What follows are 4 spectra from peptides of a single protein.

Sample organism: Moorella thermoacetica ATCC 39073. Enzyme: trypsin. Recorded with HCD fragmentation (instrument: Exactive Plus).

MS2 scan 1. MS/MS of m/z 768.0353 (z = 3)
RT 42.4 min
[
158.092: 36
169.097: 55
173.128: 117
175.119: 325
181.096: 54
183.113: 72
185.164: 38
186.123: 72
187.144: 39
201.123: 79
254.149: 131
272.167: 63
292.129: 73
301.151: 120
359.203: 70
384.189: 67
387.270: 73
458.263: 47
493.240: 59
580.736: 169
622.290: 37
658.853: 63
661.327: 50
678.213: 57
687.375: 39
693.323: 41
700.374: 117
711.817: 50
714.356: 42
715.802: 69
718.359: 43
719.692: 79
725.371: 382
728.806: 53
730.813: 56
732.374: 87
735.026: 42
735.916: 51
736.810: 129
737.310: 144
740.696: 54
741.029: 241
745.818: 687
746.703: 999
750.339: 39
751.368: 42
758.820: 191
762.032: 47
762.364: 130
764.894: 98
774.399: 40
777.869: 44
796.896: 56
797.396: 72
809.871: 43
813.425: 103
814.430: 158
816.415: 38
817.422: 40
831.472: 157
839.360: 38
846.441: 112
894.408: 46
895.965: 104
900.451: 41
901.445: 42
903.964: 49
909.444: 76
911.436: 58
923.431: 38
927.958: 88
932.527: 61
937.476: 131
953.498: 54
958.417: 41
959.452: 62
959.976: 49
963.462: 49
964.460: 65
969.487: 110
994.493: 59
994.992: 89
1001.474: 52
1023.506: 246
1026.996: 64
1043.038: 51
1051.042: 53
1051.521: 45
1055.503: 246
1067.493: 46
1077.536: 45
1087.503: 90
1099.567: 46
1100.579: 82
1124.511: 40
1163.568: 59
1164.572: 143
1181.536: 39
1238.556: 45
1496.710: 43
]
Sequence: KGDM(ox)YVEM(ox)GGNRTPAFELVR - 99%
Marked peaks:
746.703	parent-CH4SO+++
175.119	y1+
1055.503	y19-CH4SO++
831.472	y7+
762.364	parent-NH3+++
301.151	b3+
700.374	y13-CH4SO++
895.965	y16-CH4SO++
764.894	y14-CH4SO++
1087.503	y19++
927.958	y16++
732.374	y13++
387.270	y3+
186.123	b2+
797.396	y14++ isotope
359.203	y6-NH3++
384.189	b4-CH4SO+
658.853	y12++
932.527	y8+
796.896	y14++
169.097	b2-NH3+
1001.474	y17++
762.032	parent-H2O+++
958.417	b17++
839.360	b7+
158.092	y1-NH3+

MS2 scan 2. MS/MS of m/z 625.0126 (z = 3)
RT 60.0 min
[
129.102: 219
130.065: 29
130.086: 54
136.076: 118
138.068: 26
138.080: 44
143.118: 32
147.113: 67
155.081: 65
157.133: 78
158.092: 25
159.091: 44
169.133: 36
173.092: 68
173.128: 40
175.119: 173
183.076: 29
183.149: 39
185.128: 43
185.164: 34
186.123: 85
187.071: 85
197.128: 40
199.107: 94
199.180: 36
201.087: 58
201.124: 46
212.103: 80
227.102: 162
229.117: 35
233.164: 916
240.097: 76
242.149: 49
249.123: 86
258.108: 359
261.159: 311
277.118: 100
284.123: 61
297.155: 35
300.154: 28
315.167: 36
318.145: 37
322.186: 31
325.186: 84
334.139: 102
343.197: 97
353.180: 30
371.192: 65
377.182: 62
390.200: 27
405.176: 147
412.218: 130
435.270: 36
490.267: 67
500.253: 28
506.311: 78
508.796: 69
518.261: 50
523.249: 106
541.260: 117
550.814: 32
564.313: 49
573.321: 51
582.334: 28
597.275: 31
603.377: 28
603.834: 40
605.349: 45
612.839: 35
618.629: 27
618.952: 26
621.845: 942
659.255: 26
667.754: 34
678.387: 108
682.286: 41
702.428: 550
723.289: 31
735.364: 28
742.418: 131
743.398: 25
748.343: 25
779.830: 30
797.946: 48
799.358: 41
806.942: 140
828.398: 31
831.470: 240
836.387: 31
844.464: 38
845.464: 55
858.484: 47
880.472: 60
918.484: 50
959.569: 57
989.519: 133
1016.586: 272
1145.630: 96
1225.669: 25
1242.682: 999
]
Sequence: IFEGAIPEGKEPVALFR - 99%
Marked peaks:
1242.682	y11+
621.845	y11++
233.164	a2+
702.428	y6+
258.108	int(EGA)
261.159	b2+
1016.586	y9+
831.470	y7+
175.119	y1+
227.102	int(PE)
405.176	int(FEGA)
806.942	y15++
742.418	y14++
412.218	int(PEGK)
541.260	int(PEGKE)
678.387	y12++
334.139	int(FEG)
277.118	int(FE)
1145.630	y10+
199.107	int(PE-CO)
249.123	int(FE-CO)
187.071	int(EG)
186.123	int(GK)
157.133	int(AI-CO)
506.311	y4+
240.097	int(EGA-H2O)
508.796	y9++
490.267	a5+
371.192	int(EGAI)
284.123	int(PEG)
880.472	y16++
959.569	y8+
573.321	y10++
518.261	b5+
564.313	y10-H2O++
242.149	int(GAI)
185.128	int(AI)
197.128	int(PV)
169.133	int(PV-CO)
315.167	int(EGK)
435.270	y3+
612.839	y11-H2O++
297.155	int(EGK-H2O)
322.186	y2+
500.253	b5-H2O+
390.200	b3+
158.092	y1-NH3+

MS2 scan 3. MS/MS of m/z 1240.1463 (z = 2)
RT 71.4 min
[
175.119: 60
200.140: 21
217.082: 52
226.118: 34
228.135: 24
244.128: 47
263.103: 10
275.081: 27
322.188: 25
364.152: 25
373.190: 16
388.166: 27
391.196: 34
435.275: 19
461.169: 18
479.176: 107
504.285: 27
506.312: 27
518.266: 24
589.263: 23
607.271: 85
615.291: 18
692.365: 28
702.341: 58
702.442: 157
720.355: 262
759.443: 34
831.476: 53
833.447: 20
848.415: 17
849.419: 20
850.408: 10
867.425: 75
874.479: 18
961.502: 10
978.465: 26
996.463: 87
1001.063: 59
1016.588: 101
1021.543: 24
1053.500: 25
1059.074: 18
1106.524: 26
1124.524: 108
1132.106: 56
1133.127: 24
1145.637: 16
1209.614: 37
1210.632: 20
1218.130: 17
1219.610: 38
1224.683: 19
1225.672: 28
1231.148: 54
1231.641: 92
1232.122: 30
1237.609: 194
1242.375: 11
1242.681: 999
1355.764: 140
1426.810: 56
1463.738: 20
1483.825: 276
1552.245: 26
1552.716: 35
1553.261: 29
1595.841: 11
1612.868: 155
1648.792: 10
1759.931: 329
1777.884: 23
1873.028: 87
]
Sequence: TDFDKIFEGAIPEGKEPVALFR - 99%
Marked peaks:
1242.681	y11+
1759.931	y16+
1483.825	y14+
720.355	b6+
1237.609	b11+
1612.868	y15+
1355.764	y12+
1124.524	b10+
479.176	b4+
1016.588	y9+
1231.641	parent-NH3++
996.463	b8+
1873.028	y17+
607.271	b5+
867.425	b7+
175.119	y1+
1001.063	y18++
702.341	b6-H2O+
1426.810	y13+
1132.106	y20++
1231.148	parent-H2O++
831.476	y7+
217.082	b2+
244.128	int(DK)
1219.610	b11-H2O+
1209.614	a11+
391.196	int(FDK)
692.365	a6+
1225.672	y11-NH3+
504.285	int(FDKI)
506.312	y4+
978.465	b8-H2O+
1106.524	b10-H2O+
364.152	b3+
322.188	y2+
1053.500	b9+
1777.884	b16+
589.263	b5-H2O+
849.419	b7-H2O+
435.275	y3+
1224.683	y11-H2O+
461.169	b4-H2O+
1145.637	y10+
1595.841	y15-NH3+
263.103	int(DF)
850.408	b7-NH3+

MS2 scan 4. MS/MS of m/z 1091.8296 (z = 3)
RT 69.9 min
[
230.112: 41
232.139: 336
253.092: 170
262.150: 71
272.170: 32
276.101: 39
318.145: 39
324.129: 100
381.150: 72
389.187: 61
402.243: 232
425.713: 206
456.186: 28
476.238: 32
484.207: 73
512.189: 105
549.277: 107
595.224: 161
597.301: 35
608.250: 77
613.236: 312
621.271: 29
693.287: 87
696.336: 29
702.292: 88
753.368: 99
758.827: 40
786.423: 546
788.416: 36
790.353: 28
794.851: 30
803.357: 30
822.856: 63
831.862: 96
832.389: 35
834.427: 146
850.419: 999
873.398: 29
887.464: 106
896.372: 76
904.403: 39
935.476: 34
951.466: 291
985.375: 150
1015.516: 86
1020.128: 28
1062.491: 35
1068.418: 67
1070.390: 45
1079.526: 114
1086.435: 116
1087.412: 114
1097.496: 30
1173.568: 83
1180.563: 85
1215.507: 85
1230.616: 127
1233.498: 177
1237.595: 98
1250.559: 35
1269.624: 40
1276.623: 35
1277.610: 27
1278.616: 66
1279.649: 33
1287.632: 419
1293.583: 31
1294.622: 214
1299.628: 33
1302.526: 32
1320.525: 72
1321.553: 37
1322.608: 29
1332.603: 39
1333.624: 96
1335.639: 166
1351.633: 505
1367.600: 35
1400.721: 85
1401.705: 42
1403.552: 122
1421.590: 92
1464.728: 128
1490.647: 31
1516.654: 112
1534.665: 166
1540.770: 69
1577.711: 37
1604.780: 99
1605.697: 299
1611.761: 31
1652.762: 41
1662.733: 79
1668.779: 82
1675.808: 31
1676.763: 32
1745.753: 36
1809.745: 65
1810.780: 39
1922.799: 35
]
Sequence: DHAGMTPSGMTFSTLAGM(ox)IGGGTQTPGFM(ox)GIGR - 99%
Marked peaks:
850.419	y8+
786.423	y8-CH4SO+
1351.633	y14+
1287.632	y14-CH4SO+
232.139	y2+
613.236	b6+
1605.697	b16+
951.466	y9+
402.243	y4+
1294.622	y13+
425.713	y8++
1233.498	b12+
253.092	b2+
1534.665	b15+
595.224	b6-H2O+
985.375	b10+
1464.728	y15+
1230.616	y13-CH4SO+
1403.552	b14-H2O+
1086.435	b11+
1079.526	y10+
1516.654	b15-H2O+
549.277	y5+
887.464	y9-CH4SO+
512.189	b5+
324.129	b3+
753.368	y7+
1604.780	y17-CH4SO+
1237.595	y12+
831.862	b17++
1333.624	y14-H2O+
1421.590	b14+
702.292	b14-H2O++
1180.563	y11+
1400.721	y15-CH4SO+
1668.779	y17+
1662.733	b17+
608.250	b12-H2O++
896.372	b18-H2O++
1320.525	b13+
381.150	b4+
1068.418	b11-H2O+
1809.745	b18+
822.856	b17-H2O++
389.187	int(LAGM(ox))
230.112	int(TQ)
758.827	b15-H2O++
318.145	int(GM(ox)I)
276.101	int(SGM)
1577.711	a16+
1745.753	b18-CH4SO+
1062.491	y10-NH3+
476.238	y9++
1302.526	b13-H2O+
1611.761	y16+
1675.808	y18-CH4SO+
803.357	b16++
621.271	int(PSGMTF)
1322.608	y27-NH3++

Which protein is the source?
Carbon monoxide dehydrogenase/acetyl-CoA synthase subunit alpha (P27988).

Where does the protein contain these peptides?
TDFDKIFEGAIPEGKEPVALFR (2-23), IFEGAIPEGKEPVALFR (7-23), KGDMYVEMGGNRTPAFELVR (335-354), DHAGMTPSGMTFSTLAGMIGGGTQTPGFMGIGR (617-649).

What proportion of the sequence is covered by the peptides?
75 of the 729 residues, or 10%.